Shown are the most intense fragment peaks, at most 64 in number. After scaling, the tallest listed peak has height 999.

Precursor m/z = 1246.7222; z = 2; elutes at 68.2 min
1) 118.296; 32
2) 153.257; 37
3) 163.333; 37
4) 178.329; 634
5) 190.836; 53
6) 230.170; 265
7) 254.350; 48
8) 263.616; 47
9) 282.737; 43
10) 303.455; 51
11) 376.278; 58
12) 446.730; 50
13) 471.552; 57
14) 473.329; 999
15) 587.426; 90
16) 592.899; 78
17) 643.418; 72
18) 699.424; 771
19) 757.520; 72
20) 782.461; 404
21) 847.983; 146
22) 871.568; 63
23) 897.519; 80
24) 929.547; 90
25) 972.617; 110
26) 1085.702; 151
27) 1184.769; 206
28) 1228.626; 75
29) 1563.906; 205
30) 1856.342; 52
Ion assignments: 376.278 (y1 +K(+229.16)) | 473.329 (y2 +P) | 699.424 (y4 +PE) | 929.547 (y6 +MV) | 587.426 (b1 +(+229.16)-K(+229.16)) | 757.520 (b3 +GI) | 871.568 (b4 +N) | 972.617 (b5 +T) | 1085.702 (b6 +L) | 1184.769 (b7 +V) | 643.418 (b8²⁺ +T) | 1563.906 (b10 +YD) | 782.461 (b10²⁺) | 847.983 (b11²⁺ +M) | 897.519 (b12²⁺ +V) | 230.170 (whole tag)
Suggested sequence: (+229.16)-K(+229.16)GINTLVTYDMVPEPK(+229.16) (confidence 99%)
Mods: a TMT 6/10/11-plex tag on the N-terminus, a TMT 6/10/11-plex tag on K1 and a TMT 6/10/11-plex tag on K16 | Chemical formula: C105[13C]12H193N22[15N]3O31S | Calculated mass: 2491.4329 Da | Explained intensity: 74% | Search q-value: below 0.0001 | Source protein: Cytochrome c oxidase subunit 5A, mitochondrial (COX5A, P20674) | Organism: Homo sapiens | Neutral mass: 2491.430 Da | Order not shown by the fragments: G2-I3, Y9-D10, P13-E14

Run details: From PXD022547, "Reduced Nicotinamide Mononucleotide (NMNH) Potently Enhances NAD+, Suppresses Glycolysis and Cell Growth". The sample comes from Homo sapiens. Recorded for this sample: material: cultured cells. The sample was digested using trypsin. Measured on Orbitrap Fusion Lumos (HCD).